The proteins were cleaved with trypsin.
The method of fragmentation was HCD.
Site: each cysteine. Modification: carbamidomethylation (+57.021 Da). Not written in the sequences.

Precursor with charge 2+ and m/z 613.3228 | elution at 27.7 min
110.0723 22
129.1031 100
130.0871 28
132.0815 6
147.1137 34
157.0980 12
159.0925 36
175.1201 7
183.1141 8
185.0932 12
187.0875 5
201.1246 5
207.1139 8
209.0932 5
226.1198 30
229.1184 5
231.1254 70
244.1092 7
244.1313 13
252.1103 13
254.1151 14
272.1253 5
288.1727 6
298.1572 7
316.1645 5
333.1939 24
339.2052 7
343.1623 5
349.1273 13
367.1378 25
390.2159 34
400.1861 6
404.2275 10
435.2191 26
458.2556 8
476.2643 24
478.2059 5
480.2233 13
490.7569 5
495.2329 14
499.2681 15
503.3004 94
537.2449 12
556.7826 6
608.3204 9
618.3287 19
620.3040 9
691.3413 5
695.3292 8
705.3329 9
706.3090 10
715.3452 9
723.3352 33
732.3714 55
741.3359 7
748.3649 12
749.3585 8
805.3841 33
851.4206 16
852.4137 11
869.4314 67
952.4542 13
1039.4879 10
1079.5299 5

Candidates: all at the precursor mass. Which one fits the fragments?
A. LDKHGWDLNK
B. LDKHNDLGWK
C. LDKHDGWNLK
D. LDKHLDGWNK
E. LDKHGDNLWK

B, which is LDKHNDLGWK. b and y ion matches: 9 for A, 13 for B, 9 for C, 8 for D and 9 for E.

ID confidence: 0.99
Fragment ions: {"129.1031": "y1-H2O", "503.3004": "y4", "869.4314": "y7", "732.3714": "y6", "159.0925": "immonium W", "147.1137": "y1", "390.2159": "y3", "130.0871": "y1-NH3", "435.2191": "y7++", "367.1378": "int. HND", "333.1939": "y2", "476.2643": "b4-H2O", "110.0723": "immonium H", "618.3287": "y5", "851.4206": "y7-H2O", "499.2681": "y8++", "495.2329": "int. DKHN", "244.1313": "int. DK", "480.2233": "int. HNDL", "252.1103": "int. HN", "608.3204": "b5", "715.3452": "y6-NH3", "705.3329": "b6-H2O", "339.2052": "b3-H2O", "244.1092": "int. GW", "400.1861": "int. NDLG", "556.7826": "y9++", "343.1623": "int. NDL", "1079.5299": "b9", "490.7569": "y8-NH3++", "316.1645": "y2-NH3", "201.1246": "a2", "229.1184": "b2"}
Apparently also in the isolation window: SPSFGGASEASAR/2 at m/z 612.29, with y1 175.1201, b2 185.0932, b3 272.1253, y4 404.2275, y6 620.3040, y7 691.3413, y8 748.3649, y9 805.3841, y10 952.4542, y11 1039.4879